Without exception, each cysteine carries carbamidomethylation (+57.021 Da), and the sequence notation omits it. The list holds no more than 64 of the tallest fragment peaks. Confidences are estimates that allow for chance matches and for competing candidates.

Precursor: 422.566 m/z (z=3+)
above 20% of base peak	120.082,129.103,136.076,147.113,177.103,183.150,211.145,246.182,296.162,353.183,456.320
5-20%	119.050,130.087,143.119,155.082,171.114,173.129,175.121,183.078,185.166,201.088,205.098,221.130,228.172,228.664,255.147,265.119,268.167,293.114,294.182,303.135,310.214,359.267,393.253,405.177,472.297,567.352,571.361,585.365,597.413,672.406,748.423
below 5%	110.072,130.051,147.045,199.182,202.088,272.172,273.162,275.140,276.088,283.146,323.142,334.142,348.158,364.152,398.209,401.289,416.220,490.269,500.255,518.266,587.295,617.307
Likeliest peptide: EAIGFYEPIVK (confidence 0.99)
Modified residues: none
Monoisotopic mass: 1264.6703 Da
Residues the ladder does not order: E1-A2, I3-F5
Peaks accounted for: 136.076 imm(Y); 456.320 y4; 120.082 imm(F); 246.182 y2; 211.145 internal PI; 183.150 internal PI-CO; 296.162 b3-H2O; 353.183 b4-H2O; 177.103 internal GF-CO; 129.103 y1-H2O; 147.113 y1; 310.214 internal PIV; 567.352 y5-H2O; 293.114 internal YE; 130.087 y1-NH3; 228.664 y4(2+); 359.267 y3; 205.098 internal GF; 265.119 internal YE-CO; 228.172 y2-H2O; 201.088 b2; 748.423 y6; 143.119 internal IG-CO; 171.114 internal IG; 183.078 b2-H2O; 585.365 y5; 500.255 b5-H2O; 490.269 a5; 518.266 b5

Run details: This one is from Homo sapiens. Digest: trypsin. Fragmentation used: HCD.